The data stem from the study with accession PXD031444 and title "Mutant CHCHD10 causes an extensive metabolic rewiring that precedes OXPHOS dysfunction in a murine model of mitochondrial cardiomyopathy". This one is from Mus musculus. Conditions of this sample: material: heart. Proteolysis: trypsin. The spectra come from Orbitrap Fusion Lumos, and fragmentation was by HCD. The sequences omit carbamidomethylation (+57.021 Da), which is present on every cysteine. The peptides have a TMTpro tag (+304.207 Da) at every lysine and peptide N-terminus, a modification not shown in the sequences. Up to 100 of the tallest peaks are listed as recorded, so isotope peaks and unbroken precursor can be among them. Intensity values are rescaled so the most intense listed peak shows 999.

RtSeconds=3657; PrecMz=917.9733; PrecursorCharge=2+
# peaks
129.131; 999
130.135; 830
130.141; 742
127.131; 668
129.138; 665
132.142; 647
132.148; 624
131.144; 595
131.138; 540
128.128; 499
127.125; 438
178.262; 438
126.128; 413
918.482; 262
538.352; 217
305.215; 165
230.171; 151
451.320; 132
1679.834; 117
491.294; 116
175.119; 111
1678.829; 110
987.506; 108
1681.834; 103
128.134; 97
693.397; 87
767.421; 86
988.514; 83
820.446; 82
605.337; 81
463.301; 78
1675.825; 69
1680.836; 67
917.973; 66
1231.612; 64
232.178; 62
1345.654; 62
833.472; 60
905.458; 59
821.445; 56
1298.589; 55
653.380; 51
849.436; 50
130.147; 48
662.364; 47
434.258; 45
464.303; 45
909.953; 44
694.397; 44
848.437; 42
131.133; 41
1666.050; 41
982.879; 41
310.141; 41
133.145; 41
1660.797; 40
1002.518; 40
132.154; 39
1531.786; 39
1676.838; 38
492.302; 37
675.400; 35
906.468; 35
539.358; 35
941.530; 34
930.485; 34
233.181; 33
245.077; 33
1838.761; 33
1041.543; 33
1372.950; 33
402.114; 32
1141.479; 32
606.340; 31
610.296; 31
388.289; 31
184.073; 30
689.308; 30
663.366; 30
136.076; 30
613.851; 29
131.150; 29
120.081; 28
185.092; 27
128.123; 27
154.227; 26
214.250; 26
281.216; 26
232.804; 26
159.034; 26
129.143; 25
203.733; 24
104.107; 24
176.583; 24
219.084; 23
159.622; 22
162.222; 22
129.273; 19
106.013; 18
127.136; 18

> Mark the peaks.
126.128,reporter
127.125,reporter
127.131,reporter
127.136,reporter
128.123,reporter
128.128,reporter
128.134,reporter
129.131,reporter
129.138,reporter
129.143,reporter
130.135,reporter
130.141,reporter
130.147,reporter
131.133,reporter
131.138,reporter
131.144,reporter
131.150,reporter
132.142,reporter
132.148,reporter
132.154,reporter
133.145,reporter
136.076,Imm-Y
305.215,whole tag
451.320,y1+
463.301,a1+
464.303,a1+ 13C
491.294,b1+
492.302,b1+ 13C
538.352,y2+
539.358,y2+ 13C
605.337,b2+
606.340,b2+ 13C
653.380,y3+
662.364,b3+
663.366,b3+ 13C
767.421,y4+
820.446,a4+
821.445,a4+ 13C
848.437,b4+
905.458,b5+
906.468,b5+ 13C
917.973,precursor++
930.485,y5+
987.506,y6+
988.514,y6+ 13C

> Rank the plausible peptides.
* WNGWGYNDSK [99%]

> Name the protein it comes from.
Alkyldihydroxyacetonephosphate synthase, peroxisomal (Agps, Q8C0I1), residues 80 to 89.

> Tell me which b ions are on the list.
b1, b2, b3, b4 and b5.